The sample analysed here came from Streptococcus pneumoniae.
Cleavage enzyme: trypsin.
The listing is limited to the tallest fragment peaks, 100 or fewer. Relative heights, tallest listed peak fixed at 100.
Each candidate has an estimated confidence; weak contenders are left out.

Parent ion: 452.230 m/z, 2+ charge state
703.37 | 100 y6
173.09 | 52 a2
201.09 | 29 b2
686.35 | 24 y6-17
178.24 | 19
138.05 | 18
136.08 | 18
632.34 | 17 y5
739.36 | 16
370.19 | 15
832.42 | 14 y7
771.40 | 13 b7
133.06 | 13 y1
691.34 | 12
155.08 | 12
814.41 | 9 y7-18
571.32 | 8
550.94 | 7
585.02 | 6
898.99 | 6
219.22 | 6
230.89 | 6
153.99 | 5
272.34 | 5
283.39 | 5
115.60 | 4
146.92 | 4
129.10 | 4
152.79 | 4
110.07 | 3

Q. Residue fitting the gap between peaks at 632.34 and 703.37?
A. Gap 71.03: alanine (A), residue mass 71.04.

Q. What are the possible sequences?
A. {"AEATRLEN": 0.98}